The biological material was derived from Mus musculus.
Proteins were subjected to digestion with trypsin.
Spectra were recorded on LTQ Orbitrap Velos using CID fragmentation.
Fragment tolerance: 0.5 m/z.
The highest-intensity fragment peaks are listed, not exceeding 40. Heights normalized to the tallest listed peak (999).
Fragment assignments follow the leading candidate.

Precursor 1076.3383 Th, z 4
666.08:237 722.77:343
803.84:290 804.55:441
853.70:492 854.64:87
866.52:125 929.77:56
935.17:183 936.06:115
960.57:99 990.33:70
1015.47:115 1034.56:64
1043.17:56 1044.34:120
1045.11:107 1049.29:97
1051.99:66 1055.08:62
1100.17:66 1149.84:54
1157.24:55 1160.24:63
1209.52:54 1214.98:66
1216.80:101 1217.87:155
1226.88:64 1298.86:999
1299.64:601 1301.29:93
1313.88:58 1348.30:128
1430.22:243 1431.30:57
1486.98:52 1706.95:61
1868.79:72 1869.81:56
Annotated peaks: y25++ (1298.86); b12++ (853.70); b10++ (722.77); b11++ (803.84); b9++ or y12++ (666.08); y18++ (935.17); y26++ (1348.30); y25+++ (866.52); b21++ (1301.29); y18+ (1868.79); y23++ (1214.98); y18+ iso1 (1869.81); y20++ (1043.17); y22++ (1157.24); b31+++ (1209.52)
Ranking:
- (tmt)-K(tmt)GSITSVQAIYVPADDLTDPAPATTFAHLDATTVLSR isolated at M+1 (confidence 0.85)
PTMs: a TMT 6/10/11-plex tag on the N-terminus and a TMT 6/10/11-plex tag on K1 | Formula: C186[13C]8H312N46[15N]2O61 | Intensity explained: 51% | Cleavages seen: 9 of 36 | Protein: ATP synthase F(1) complex catalytic subunit beta, mitochondrial (Atp5f1b, P56480) | Protein positions: 351-387 | Protein's organism: Mus musculus